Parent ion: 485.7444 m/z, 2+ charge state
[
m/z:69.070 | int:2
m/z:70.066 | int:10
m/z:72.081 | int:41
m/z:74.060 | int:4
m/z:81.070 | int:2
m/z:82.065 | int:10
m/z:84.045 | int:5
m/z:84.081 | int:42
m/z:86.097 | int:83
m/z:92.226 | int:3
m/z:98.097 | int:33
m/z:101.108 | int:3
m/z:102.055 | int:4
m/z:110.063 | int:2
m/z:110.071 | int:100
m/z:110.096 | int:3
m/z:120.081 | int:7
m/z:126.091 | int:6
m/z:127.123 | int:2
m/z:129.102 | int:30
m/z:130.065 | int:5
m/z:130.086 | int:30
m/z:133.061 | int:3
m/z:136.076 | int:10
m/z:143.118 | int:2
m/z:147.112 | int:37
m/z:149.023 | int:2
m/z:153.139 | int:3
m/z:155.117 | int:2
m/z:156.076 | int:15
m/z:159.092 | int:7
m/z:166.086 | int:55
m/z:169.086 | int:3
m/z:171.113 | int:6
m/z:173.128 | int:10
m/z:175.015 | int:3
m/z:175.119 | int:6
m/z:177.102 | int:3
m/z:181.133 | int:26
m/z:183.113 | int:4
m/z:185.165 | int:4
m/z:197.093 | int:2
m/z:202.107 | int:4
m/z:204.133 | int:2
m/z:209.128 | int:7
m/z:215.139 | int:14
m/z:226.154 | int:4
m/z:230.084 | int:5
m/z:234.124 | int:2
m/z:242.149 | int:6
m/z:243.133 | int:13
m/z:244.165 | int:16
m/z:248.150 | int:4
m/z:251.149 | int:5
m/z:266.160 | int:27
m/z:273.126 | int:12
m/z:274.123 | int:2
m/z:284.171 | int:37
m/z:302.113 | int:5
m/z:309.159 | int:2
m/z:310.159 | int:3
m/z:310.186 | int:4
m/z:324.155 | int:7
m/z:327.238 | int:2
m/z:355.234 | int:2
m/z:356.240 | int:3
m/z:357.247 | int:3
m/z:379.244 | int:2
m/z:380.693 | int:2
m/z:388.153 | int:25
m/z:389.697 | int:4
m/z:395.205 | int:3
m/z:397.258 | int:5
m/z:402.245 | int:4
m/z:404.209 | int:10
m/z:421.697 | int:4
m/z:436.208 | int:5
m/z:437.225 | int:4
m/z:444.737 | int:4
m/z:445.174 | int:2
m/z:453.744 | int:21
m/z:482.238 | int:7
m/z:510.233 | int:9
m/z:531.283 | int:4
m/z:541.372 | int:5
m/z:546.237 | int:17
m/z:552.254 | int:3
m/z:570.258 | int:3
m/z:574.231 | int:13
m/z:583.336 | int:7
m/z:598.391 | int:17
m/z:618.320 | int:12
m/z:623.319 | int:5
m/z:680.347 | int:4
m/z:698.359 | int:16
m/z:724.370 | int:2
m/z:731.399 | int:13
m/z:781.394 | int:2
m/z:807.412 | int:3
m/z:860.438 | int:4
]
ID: (+26.02)-VM(+15.99)DWIHK [90%]
Modifications: an acetaldehyde adduct on the N-terminus and oxidation on M2
Precursor error: +0.0 ppm
Share of listed intensity explained: 60%
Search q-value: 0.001
Source protein: Larval serum protein 2 (Lsp2, Q24388)
Residues: 335-341
Taxon: Drosophila melanogaster
Measured neutral mass: 969.474 Da
Interpreted peaks:
72.081: V immonium
84.081: K-NH3 immonium
86.097: L/I immonium
98.097: a1+
101.108: K immonium
110.071: H immonium
126.091: b1+
129.102: y1-H2O+
130.086: y1-NH3+
147.112: y1+
159.092: W immonium
209.128: b2-CH4SO+
251.149: internal IH
266.160: y2-H2O+
273.126: b2+
284.171: y2+
302.113: internal DW
324.155: b3-CH4SO+
379.244: y3-H2O+
388.153: b3+
397.258: y3+
437.225: internal WIH
453.744: precursor-CH4SO++
510.233: b4-CH4SO+
546.237: a4+
552.254: internal DWIH
574.231: b4+
583.336: y4+
623.319: b5-CH4SO+
680.347: y5-H2O+
698.359: y5+
781.394: y6-CH4SO+

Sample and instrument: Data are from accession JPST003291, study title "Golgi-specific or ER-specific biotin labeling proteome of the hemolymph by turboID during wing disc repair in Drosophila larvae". The biological material was derived from Drosophila melanogaster. The study asks which fat body-derived humoral proteins, secreted through the Golgi, support wing imaginal disc repair in Drosophila larvae. Golgi-targeted (Mgat2-V5-TurboID), ER-targeted (BirA*G3-ER) or cytosolic (V5-TurboID) biotin ligases were expressed in the fat body. Biotinylated hemolymph proteins were profiled at 0 h and 6 h after genetic wing disc ablation, or without ablation, in three biological replicates. Conditions of this sample: material: larval hemolymph; genotype: fat body Mgat2-V5-TurboID (Golgi-targeted); treatment: wing disc ablation. The digesting enzyme was trypsin. MS2 spectra: HCD, acquired on Q Exactive.